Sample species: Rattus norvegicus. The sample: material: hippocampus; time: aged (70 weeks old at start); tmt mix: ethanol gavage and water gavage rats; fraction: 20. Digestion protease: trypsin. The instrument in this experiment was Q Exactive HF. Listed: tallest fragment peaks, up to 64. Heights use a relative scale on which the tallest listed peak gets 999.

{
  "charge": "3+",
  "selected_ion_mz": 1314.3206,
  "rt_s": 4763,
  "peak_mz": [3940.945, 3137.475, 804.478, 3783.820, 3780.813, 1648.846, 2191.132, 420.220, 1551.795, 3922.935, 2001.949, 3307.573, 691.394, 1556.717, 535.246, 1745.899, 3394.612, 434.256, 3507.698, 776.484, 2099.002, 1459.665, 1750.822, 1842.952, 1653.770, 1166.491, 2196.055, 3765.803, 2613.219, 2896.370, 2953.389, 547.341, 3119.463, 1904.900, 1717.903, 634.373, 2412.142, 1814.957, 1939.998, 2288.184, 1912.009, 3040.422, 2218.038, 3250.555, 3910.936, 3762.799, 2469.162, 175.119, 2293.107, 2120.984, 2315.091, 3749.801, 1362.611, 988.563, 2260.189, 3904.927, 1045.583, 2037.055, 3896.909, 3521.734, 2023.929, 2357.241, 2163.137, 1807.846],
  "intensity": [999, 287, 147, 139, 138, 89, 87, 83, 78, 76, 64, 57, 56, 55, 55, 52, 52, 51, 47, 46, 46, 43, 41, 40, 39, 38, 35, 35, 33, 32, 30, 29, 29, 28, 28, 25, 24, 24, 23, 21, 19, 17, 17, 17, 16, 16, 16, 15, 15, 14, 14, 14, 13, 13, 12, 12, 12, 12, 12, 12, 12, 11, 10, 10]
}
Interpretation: unknown
Observed mass: 3939.940 Da